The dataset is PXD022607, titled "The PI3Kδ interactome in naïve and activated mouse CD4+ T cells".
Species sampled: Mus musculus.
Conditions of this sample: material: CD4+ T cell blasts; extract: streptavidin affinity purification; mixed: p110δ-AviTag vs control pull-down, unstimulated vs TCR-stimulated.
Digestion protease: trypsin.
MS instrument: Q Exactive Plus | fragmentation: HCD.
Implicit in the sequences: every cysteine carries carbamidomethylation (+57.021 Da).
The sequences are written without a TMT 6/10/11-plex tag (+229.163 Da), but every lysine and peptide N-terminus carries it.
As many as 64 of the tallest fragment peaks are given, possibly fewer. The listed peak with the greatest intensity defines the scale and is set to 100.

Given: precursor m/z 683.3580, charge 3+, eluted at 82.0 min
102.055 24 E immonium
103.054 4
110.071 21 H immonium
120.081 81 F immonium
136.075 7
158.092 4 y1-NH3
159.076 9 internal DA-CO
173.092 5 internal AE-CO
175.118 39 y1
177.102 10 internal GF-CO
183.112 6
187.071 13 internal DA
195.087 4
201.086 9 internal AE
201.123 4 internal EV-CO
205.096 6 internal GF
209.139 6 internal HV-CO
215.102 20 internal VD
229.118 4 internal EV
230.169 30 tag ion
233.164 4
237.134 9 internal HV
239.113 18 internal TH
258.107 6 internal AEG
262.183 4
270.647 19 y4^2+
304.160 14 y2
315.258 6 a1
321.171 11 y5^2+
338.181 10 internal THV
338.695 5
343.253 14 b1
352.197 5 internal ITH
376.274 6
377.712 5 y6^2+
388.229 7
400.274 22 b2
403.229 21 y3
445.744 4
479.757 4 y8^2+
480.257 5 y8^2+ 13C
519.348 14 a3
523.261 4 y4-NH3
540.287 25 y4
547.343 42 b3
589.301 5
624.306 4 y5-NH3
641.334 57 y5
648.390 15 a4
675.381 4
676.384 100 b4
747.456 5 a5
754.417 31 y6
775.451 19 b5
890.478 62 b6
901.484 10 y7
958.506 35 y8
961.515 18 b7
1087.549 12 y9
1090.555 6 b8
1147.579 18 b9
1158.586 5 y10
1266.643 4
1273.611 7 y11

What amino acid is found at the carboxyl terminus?
Arginine (R)

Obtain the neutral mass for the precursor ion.
Mass (neutral) 2047.052 Da, computed as (m/z − 1.00728) × 3.

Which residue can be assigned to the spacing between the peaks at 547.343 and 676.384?
Gap of 129.041 observed, consistent with residue mass 129.043 for glutamate (E).

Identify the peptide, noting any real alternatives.
LGFEVDAEGFITHVER
Est. probability: 0.99
Competing matches: none close

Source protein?
Signal-induced proliferation-associated protein 1 (Sipa1, P46062), residues 693 to 708.

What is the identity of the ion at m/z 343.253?
m/z 343.253 = b1; the first residue (L), charge 1+.

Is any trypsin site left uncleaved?
Zero.